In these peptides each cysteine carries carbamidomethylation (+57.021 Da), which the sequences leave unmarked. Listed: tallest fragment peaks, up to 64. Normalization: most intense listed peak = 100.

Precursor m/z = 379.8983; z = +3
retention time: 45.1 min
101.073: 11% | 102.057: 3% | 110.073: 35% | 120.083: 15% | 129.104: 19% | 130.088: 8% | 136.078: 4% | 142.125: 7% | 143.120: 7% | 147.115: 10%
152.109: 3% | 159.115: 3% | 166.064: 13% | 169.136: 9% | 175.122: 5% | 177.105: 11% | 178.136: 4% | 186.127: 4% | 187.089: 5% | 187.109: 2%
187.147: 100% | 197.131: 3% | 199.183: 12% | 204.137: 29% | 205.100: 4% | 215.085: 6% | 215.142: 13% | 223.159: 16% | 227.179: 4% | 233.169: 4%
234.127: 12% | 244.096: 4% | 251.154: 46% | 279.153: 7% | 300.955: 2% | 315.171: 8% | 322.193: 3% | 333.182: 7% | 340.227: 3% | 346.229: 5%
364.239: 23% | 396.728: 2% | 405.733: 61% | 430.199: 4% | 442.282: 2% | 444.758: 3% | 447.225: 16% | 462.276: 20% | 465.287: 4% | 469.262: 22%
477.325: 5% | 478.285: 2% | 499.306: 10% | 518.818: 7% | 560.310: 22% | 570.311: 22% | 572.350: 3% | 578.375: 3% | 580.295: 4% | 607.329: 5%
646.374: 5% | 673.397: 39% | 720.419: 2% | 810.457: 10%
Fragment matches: 102.057 immonium E, 110.073 immonium H, 129.104 y1-H2O, 130.088 y1-NH3, 147.115 y1, 186.127 y2-H2O, 187.109 y2-NH3, 187.147 a2, 197.131 b2-H2O, 199.183 int LL-CO, 204.137 y2, 215.142 b2, 223.159 int LH-CO, 227.179 int LL, 244.096 int NE, 251.154 int LH, 315.171 y3-H2O, 333.182 y3, 364.239 int LLH, 396.728 y7-H2O^2, 405.733 y7^2, 430.199 y4-NH3, 447.225 y4, 462.276 y8^2, 465.287 b4, 477.325 int LLHL, 478.285 int HLLN, 518.818 y9^2, 560.310 y5, 578.375 b5, 673.397 y6, 810.457 y7
Proposed sequence: TLLHLLNEGK (prob. 99%)
Mods: none
Molecular formula: C51H88N14O15
Precursor error: +15.5 ppm
Cleavages seen: 9 of 9
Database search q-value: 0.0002
Order taken from the database: none

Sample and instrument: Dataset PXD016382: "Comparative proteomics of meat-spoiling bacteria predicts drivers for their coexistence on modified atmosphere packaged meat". Recorded for this sample: material: bacterial cells; medium: meat simulation medium; time: exponential growth phase. Digestion enzyme: trypsin. Spectra were acquired by HCD fragmentation; the instrument was Q Exactive HF-X.